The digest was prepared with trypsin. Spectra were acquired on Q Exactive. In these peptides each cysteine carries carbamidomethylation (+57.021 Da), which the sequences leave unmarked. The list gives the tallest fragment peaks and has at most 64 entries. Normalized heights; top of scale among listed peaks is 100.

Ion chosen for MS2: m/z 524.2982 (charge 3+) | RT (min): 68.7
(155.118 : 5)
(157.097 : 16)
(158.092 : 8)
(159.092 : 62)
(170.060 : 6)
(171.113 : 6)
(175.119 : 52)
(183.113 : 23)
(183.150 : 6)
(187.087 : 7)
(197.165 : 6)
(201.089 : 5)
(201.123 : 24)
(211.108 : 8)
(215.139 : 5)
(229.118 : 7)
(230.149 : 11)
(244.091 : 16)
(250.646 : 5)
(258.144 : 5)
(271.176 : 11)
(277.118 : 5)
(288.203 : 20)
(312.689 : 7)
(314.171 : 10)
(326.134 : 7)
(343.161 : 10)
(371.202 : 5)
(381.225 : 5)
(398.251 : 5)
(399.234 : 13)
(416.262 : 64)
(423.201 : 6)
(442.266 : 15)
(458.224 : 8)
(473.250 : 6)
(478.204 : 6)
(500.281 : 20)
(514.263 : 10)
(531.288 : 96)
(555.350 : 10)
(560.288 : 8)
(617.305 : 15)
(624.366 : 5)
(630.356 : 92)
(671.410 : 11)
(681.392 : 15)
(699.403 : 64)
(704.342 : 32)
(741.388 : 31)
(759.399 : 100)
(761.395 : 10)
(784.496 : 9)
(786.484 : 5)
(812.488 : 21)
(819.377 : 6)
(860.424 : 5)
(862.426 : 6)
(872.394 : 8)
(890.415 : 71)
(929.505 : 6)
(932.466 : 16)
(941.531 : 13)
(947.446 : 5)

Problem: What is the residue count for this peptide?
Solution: Its length is 14 residues.

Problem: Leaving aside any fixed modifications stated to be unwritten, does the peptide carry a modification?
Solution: No.

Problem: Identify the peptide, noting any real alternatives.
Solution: KLAELSGIEVDQIR
Posterior probability: 99%
Not ruled out: none close

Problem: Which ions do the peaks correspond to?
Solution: 158.092 is y1-NH3+ | 171.113 is internal-GI | 175.119 is y1+ | 183.113 is internal-LS-H2O | 201.123 is internal-LS | 211.108 is internal-EV-H2O | 229.118 is internal-EV | 244.091 is internal-DQ | 258.144 is internal-LSG | 271.176 is y2-NH3+ | 288.203 is y2+ | 312.689 is b6-H2O++ | 314.171 is internal-LAE | 343.161 is internal-VDQ | 371.202 is y6-H2O++ | 398.251 is y3-H2O+ | 399.234 is y3-NH3+ | 416.262 is y3+ | 442.266 is b4+ | 514.263 is y4-NH3+ | 531.288 is y4+ | 555.350 is b5+ | 624.366 is b6-H2O+ | 630.356 is y5+ | 671.410 is a7+ | 681.392 is b7-H2O+ | 699.403 is b7+ | 741.388 is y6-H2O+ | 759.399 is y6+ | 784.496 is a8+ | 812.488 is b8+ | 929.505 is y8+ | 941.531 is b9+